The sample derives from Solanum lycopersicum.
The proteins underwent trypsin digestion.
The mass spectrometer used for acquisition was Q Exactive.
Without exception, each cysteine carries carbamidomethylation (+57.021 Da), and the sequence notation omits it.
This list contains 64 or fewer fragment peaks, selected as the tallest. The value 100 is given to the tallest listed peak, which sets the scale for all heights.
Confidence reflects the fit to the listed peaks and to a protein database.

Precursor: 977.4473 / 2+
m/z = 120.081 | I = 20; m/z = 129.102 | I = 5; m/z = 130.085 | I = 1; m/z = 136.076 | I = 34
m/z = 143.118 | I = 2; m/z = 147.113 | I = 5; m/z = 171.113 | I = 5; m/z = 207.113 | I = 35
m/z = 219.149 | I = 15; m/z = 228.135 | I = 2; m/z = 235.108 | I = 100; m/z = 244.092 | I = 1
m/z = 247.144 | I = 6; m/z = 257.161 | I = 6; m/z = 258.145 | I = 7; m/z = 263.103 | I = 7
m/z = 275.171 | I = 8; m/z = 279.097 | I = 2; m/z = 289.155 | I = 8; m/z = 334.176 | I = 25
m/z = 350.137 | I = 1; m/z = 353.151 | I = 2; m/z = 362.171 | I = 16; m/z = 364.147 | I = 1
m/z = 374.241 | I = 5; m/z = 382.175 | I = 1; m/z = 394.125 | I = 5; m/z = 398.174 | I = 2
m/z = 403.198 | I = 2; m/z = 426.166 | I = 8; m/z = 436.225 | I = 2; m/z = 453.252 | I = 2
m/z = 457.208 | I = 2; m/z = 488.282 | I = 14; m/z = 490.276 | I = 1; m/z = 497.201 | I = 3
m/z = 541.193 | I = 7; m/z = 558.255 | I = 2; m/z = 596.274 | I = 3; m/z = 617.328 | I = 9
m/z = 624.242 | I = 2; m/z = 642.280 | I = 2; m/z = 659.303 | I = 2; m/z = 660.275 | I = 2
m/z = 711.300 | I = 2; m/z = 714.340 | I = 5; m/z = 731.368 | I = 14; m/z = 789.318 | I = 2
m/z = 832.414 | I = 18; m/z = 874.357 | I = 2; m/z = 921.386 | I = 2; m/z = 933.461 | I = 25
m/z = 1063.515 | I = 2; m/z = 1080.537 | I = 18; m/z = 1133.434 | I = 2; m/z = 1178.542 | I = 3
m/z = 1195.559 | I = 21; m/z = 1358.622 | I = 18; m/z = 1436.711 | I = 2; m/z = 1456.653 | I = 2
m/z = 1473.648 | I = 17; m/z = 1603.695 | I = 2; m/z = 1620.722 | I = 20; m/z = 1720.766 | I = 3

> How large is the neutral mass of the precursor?
M = (m/z − 1.00728) × 2 = 1952.880 Da.

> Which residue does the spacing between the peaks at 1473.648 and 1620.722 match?
A difference of 147.074 is observed; it matches phenylalanine (F), residue mass 147.068.

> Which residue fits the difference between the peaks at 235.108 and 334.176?
Observed difference: 99.068. Matching residue: valine (V). Residue mass: 99.068.

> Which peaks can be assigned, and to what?
147.11 (y1); 275.17 (y2); 374.24 (y3); 488.28 (y4); 617.33 (y5); 731.37 (y6); 832.41 (y7); 933.46 (y8); 1080.54 (y9); 1195.56 (y10); 1358.62 (y11); 1473.65 (y12); 1620.72 (y13); 235.11 (b2); 334.18 (b3); 596.27 (b5); 874.36 (b7); 129.10 (y1-H2O); 130.09 (y1-NH3); 257.16 (y2-H2O); 258.15 (y2-NH3); 714.34 (y6-NH3); 1063.52 (y9-NH3); 1178.54 (y10-NH3); 1603.70 (y13-NH3); 207.11 (a2); 143.12 (int(AV-CO)); 171.11 (int(AV)); 219.15 (int(VF-CO)); 228.14 (int(VQ)); 244.09 (int(NE)); 247.14 (int(VF)); 263.10 (int(FD)); 279.10 (int(DY)); 362.17 (int(VFD)); 364.15 (int(DFT)); 394.13 (int(DYD)); 426.17 (int(FDY)); 541.19 (int(FDYD)); 120.08 (imm. F); 136.08 (imm. Y)

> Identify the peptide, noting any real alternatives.
YAVFDYDFTTNENVQK
Match confidence: confident, 99%
Next best: nothing close